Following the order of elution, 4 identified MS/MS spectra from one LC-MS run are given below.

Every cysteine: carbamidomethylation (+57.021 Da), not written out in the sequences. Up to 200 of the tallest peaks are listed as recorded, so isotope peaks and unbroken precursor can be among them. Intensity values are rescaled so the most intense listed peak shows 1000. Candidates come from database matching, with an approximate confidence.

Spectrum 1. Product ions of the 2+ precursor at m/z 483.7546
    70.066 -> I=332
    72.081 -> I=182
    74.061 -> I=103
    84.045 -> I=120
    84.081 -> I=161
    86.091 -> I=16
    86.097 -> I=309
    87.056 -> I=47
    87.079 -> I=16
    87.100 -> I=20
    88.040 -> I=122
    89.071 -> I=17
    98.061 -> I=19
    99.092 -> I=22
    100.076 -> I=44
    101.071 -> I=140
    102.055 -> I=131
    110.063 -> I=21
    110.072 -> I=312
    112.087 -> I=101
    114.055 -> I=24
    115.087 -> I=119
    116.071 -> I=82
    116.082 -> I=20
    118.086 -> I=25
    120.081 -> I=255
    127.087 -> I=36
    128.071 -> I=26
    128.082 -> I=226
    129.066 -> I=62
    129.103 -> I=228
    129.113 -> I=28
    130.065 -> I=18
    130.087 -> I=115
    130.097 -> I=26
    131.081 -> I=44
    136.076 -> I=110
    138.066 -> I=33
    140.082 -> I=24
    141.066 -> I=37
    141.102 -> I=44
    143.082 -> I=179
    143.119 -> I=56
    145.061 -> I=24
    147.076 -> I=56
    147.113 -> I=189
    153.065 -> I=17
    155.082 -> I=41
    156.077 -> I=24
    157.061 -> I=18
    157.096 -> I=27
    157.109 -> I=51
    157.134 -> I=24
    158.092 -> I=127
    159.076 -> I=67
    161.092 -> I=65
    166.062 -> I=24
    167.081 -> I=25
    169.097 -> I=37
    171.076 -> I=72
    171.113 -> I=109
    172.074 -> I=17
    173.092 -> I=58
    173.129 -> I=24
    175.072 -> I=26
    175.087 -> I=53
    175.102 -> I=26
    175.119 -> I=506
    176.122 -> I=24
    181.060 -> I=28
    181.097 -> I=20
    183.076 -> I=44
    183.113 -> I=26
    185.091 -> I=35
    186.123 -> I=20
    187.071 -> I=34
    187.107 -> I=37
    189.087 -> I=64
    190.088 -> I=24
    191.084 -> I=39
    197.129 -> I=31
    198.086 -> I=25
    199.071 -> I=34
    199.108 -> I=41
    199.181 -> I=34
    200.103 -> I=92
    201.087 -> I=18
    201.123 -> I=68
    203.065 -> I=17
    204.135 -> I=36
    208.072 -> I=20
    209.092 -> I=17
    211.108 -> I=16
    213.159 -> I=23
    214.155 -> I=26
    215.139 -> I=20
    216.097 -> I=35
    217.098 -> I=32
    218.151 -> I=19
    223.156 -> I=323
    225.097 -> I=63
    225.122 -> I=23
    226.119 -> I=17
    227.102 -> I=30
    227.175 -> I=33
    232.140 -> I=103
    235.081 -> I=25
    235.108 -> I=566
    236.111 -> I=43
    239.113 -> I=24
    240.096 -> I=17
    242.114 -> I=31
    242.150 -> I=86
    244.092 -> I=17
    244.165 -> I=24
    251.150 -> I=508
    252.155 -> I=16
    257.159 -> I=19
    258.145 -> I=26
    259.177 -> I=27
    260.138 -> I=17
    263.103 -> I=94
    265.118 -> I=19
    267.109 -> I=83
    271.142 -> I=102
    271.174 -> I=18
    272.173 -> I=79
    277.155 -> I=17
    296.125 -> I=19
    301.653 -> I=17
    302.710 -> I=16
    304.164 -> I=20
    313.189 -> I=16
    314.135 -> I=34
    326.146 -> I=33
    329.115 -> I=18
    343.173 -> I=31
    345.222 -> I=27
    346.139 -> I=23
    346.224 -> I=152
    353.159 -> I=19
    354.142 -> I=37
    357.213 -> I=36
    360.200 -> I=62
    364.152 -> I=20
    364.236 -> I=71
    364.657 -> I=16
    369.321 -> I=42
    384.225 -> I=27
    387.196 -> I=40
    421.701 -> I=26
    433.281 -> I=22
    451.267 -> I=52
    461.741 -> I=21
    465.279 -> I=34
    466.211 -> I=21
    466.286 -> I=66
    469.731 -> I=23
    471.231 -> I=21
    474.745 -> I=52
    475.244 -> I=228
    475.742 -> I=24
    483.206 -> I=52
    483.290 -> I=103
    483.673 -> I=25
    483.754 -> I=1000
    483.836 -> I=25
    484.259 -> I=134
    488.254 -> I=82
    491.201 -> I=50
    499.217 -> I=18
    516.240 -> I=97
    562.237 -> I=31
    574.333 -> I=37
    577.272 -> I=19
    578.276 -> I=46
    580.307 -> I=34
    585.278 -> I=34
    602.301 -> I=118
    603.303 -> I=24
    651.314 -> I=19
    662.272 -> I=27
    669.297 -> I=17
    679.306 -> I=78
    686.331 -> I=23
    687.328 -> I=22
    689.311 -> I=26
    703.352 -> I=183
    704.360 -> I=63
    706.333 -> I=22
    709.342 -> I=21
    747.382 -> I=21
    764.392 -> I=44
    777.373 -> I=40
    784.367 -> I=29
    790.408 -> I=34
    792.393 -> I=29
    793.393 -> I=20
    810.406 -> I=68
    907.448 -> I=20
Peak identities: y1 at 175.119, y3 at 451.267, y4 at 580.307, y5 at 709.342, y6 at 810.406, b3 at 387.196, b4 at 516.240, b5 at 679.306, b6 at 792.393, y1-H2O at 157.109, y1-NH3 at 158.092, y2-NH3 at 271.174, b4-NH3 at 499.217, b5-NH3 at 662.272, a1 at 129.113, a5 at 651.314, a6 at 764.392, prec-H2O^2 at 474.745, prec-NH3^2 at 475.244, prec^2 at 483.754, imm T at 74.061, imm E-H2O at 84.045, imm L/I at 86.097, imm E at 102.055, imm R-NH3 at 112.087, imm Y at 136.076, imm L/I M+1 at 87.100, y1 M+1 at 176.122, prec-NH3^2 M+1 at 475.742, prec^2 M+1 at 484.259, b6 M+1 at 793.393
Peptide: RTEEYLR (almost certain)
Molecular formula: C41H67N13O14
Theoretical neutral mass: 965.4930 Da
Mass error: +1.7 ppm
Explained intensity: 27%
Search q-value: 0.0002
Likely interfering peptide: SHEHAPSEVSNVR (3+), giving b2 at 225.097, b3 at 354.142, b4 at 491.201, b5 at 562.237, y5 at 574.333, y7 at 790.408

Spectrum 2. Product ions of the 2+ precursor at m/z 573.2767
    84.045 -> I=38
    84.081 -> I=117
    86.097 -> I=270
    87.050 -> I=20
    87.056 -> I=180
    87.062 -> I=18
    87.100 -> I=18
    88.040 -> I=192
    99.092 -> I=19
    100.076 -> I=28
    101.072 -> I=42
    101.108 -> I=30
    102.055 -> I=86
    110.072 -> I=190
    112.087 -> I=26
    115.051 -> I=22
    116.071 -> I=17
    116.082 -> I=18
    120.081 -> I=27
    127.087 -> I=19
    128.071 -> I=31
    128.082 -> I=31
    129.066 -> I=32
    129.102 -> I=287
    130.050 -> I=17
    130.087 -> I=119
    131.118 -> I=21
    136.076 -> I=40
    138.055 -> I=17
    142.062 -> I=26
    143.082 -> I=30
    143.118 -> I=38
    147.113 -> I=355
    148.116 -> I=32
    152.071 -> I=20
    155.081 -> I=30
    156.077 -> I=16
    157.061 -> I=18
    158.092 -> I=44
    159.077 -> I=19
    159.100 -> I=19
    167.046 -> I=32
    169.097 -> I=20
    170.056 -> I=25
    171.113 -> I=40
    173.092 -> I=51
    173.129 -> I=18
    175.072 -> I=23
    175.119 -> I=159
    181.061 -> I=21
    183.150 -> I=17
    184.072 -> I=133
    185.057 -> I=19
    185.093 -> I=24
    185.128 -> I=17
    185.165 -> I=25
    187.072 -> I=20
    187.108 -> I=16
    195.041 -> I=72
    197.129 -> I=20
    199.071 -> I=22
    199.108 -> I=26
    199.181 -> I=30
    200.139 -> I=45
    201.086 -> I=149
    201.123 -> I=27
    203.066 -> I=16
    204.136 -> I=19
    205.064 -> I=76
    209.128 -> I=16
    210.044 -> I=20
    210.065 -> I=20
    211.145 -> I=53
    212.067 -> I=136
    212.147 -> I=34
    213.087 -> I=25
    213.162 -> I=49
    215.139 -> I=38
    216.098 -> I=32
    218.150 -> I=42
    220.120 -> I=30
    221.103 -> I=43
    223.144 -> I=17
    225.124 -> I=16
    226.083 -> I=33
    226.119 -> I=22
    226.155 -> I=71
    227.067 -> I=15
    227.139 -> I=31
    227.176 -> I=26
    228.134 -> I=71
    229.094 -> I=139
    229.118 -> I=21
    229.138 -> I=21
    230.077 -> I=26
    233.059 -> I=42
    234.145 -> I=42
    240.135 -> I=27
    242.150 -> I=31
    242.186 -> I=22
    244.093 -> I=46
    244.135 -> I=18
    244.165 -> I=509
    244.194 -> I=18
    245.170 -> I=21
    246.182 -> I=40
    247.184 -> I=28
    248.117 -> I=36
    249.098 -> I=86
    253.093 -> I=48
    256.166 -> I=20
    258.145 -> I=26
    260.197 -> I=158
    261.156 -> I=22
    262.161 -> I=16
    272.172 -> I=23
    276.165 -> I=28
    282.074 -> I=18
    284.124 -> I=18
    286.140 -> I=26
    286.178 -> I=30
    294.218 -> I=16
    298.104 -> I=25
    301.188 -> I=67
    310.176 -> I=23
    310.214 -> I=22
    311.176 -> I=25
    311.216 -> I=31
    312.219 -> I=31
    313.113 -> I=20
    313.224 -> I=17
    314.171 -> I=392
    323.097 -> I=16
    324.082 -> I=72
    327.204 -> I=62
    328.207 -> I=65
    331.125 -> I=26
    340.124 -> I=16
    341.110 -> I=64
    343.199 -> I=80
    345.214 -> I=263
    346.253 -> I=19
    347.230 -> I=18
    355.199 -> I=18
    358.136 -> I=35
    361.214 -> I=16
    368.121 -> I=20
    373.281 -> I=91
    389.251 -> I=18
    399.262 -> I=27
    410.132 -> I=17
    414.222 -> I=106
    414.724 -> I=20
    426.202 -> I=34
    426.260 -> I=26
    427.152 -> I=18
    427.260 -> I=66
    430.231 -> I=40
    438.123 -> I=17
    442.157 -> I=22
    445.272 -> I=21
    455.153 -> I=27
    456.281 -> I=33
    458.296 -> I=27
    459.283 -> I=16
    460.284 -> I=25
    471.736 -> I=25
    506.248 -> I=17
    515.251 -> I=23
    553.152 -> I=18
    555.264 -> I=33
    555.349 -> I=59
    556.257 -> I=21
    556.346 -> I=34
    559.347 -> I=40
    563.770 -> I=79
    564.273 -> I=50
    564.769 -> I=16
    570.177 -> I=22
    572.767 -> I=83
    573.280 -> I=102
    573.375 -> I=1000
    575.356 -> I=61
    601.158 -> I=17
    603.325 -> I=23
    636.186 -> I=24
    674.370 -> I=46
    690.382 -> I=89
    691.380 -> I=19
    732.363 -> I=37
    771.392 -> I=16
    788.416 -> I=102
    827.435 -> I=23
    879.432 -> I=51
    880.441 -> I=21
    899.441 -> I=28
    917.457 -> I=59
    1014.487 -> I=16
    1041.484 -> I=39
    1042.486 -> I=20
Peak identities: y1 at 147.113, y2 at 244.165, y3 at 345.214, y4 at 458.296, y5 at 559.347, y6 at 674.370, y7 at 788.416, y8 at 917.457, b2 at 229.094, b3 at 358.136, y1-H2O at 129.102, y1-NH3 at 130.087, y2-H2O at 226.155, y2-NH3 at 227.139, y3-H2O at 327.204, y7-NH3 at 771.392, y8-H2O at 899.441, b2-NH3 at 212.067, b3-H2O at 340.124, b3-NH3 at 341.110, b4-NH3 at 455.153, b5-NH3 at 570.177, a1 at 87.056, prec^2 at 573.280, int NDT-H2O at 313.113, int NDT at 331.125, imm E-H2O at 84.045, imm K-NH3 at 84.081, imm L/I at 86.097, imm D at 88.040, imm K at 101.108, imm E at 102.055, y1 M+1 at 148.116, y2 M+1 at 245.170
Peptide: NNENDTITPK (almost certain)
Molecular formula: C46H76N14O20
Theoretical neutral mass: 1144.5360 Da
Mass error: +2.5 ppm
Explained intensity: 34%
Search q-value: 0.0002

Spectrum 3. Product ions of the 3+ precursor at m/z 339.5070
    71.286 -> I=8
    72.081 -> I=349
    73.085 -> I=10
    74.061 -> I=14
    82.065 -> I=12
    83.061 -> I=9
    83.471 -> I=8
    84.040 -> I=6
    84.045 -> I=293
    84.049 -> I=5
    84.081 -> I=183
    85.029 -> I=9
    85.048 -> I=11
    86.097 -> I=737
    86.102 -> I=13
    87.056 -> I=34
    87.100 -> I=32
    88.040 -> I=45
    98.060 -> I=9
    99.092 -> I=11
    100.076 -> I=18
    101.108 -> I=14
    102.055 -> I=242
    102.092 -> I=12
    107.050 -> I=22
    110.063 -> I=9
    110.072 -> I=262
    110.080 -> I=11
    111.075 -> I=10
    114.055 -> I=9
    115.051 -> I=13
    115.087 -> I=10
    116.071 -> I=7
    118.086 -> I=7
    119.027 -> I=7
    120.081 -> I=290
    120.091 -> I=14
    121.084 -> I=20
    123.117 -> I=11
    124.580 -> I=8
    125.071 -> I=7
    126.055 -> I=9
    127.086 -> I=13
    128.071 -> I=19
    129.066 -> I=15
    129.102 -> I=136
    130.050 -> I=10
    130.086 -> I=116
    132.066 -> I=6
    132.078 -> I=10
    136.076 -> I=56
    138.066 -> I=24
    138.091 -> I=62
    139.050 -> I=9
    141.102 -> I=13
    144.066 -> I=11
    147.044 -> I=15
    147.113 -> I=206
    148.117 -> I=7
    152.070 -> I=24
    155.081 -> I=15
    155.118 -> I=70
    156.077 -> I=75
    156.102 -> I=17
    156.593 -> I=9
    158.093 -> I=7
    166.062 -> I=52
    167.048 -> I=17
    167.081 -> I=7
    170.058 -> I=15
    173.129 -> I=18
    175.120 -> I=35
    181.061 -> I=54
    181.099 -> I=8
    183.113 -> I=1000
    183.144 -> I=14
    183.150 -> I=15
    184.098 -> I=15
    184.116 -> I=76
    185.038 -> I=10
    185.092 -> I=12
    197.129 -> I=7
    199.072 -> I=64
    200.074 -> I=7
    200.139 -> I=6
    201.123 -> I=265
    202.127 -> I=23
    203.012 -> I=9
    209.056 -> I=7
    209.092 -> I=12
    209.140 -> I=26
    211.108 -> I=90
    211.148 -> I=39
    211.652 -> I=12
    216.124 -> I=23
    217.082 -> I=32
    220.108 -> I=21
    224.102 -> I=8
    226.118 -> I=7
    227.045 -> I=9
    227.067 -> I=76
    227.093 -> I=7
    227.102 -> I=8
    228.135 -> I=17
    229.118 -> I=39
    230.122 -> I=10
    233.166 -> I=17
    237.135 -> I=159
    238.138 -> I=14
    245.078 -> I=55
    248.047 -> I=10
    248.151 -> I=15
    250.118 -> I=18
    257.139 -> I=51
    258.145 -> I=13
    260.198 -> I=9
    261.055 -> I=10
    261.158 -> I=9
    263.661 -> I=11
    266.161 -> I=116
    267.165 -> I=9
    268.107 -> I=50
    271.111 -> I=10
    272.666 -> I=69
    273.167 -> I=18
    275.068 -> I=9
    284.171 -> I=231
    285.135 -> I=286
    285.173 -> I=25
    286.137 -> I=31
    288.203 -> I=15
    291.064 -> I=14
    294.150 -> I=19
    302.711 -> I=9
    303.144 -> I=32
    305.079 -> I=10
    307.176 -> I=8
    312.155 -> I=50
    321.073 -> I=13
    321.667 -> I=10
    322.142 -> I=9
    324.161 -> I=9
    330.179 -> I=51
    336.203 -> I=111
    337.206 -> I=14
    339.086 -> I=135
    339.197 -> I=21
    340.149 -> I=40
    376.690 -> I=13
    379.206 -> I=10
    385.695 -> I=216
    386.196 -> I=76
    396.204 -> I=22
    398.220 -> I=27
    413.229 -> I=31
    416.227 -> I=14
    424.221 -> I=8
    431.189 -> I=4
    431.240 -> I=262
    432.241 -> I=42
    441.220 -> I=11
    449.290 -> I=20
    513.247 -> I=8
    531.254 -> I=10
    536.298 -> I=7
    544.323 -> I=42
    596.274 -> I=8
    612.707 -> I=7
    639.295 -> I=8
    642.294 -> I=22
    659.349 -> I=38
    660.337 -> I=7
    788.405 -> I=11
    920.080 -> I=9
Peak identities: y1 at 147.113, y1^2 at 74.061, y2 at 284.171, y3 at 431.240, y3^2 at 216.124, y4 at 544.323, y4^2 at 272.666, y5 at 659.349, y5^2 at 330.179, b2 at 229.118, y1-H2O at 129.102, y1-NH3 at 130.086, y2-H2O at 266.161, y3-H2O at 413.229, y5-NH3^2 at 321.667, y6-H2O^2 at 385.695, b2-H2O at 211.108, a1 at 102.055, a2 at 201.123, int ED-CO at 217.082, int ED-H2O at 227.067, int IF-CO at 233.166, int ED at 245.078, int FH-CO at 257.139, int IF at 261.158, int FH at 285.135, int IFH at 398.220, int DIFH at 513.247, imm V at 72.081, imm E-H2O at 84.045, imm K-NH3 at 84.081, imm L/I at 86.097, imm D at 88.040, imm K at 101.108, imm H at 110.072, imm F at 120.081, imm V M+1 at 73.085, imm L/I M+1 at 87.100, imm H M+1 at 111.075, imm F M+1 at 121.084, y1 M+1 at 148.117, a2 M+1 at 202.127, b2 M+1 at 230.122, int FH-CO M+1 at 258.145, y2-H2O M+1 at 267.165, y4^2 M+1 at 273.167, y2 M+1 at 285.173, int FH M+1 at 286.137, y6-H2O^2 M+1 at 386.196, y3 M+1 at 432.241
Peptide: EVEDIFHK (almost certain)
Molecular formula: C46H69N11O15
Theoretical neutral mass: 1015.4975 Da
Mass error: +1.7 ppm
Explained intensity: 61%
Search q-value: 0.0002

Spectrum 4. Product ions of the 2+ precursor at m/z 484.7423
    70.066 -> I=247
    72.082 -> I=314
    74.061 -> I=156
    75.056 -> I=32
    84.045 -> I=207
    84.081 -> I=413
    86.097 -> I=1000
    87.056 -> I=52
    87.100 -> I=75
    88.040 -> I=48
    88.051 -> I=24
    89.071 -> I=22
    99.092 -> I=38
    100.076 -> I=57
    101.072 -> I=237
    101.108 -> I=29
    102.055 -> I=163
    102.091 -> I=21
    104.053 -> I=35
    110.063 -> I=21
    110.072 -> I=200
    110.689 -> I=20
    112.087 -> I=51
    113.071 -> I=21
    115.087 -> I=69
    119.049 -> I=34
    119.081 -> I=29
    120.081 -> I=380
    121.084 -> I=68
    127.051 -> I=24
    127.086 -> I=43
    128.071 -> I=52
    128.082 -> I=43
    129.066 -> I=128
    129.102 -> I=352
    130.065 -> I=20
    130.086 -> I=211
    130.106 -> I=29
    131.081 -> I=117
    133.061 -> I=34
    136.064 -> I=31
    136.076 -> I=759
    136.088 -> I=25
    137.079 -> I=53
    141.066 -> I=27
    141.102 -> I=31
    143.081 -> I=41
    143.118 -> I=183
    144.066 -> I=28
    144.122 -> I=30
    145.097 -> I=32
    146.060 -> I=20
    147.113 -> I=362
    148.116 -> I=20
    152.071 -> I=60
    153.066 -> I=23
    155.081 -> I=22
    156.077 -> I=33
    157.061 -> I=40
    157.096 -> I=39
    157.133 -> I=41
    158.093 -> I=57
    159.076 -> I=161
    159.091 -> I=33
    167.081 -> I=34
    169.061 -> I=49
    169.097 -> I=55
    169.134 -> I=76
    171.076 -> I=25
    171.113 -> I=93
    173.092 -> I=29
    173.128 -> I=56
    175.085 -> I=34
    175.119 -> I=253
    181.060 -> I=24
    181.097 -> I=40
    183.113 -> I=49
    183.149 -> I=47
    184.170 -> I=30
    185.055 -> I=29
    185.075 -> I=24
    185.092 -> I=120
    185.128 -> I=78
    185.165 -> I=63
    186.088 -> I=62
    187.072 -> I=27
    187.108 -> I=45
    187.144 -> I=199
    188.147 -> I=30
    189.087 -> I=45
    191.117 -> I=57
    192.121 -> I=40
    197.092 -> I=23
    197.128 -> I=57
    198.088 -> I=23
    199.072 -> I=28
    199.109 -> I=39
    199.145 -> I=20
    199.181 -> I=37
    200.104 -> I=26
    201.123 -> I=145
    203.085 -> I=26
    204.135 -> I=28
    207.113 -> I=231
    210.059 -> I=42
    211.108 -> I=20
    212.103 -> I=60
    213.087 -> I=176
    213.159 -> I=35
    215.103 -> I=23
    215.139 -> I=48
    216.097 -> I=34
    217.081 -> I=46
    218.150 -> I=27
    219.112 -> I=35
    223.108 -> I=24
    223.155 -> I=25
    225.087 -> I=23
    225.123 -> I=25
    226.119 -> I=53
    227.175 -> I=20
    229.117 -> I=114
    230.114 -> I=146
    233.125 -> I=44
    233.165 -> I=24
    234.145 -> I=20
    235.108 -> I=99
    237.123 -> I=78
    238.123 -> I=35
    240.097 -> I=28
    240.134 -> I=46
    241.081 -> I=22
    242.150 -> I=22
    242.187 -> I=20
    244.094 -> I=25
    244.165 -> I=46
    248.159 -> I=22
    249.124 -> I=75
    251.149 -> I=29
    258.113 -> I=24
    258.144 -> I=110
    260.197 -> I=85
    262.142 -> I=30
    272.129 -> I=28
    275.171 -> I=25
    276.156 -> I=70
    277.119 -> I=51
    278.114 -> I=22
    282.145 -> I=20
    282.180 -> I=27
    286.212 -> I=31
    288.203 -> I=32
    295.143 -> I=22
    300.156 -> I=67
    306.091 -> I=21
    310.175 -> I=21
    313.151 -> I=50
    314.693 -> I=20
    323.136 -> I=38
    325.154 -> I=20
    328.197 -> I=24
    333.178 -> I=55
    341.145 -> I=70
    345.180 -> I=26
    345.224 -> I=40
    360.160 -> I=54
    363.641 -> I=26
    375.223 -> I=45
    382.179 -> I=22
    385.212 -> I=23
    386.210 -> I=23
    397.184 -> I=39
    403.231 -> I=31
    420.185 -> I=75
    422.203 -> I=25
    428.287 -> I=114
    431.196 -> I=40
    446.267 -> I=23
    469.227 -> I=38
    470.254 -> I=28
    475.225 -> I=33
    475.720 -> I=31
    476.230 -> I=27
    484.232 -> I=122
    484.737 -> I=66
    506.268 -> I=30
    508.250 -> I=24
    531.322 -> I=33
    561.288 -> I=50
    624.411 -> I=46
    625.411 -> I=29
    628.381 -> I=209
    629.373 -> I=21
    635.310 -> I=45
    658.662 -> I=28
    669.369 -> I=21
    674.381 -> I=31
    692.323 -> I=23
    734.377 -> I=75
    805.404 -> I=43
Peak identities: y1 at 147.113, y2 at 276.156, y3 at 375.223, y4 at 506.268, y5 at 635.310, y6 at 734.377, y7 at 805.404, b2 at 235.108, y1-H2O at 129.102, y1-NH3 at 130.086, y2-H2O at 258.144, a2 at 207.113, int AVE-H2O at 282.145, int AVE at 300.156, int VEM at 360.160, int AVEM at 431.196, imm V at 72.082, imm E-H2O at 84.045, imm K-NH3 at 84.081, imm K at 101.108, imm E at 102.055, imm M at 104.053, imm Y at 136.076, y1-H2O M+1 at 130.106, imm Y M+1 at 137.079, y1 M+1 at 148.116
Peptide: YAVEMVEK (almost certain)
Molecular formula: C43H69N9O14S
Theoretical neutral mass: 967.4685 Da
Mass error: +1.6 ppm
Explained intensity: 28%
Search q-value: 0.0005

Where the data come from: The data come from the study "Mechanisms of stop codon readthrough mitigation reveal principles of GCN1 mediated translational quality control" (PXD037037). Species in the dataset: Caenorhabditis elegans and Homo sapiens. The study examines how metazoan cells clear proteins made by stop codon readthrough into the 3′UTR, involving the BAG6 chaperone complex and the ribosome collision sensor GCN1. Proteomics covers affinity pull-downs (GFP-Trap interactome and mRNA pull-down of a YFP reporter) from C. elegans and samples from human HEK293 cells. Protease: trypsin. The mass spectrometer used was Q Exactive HF, with HCD as the fragmentation method.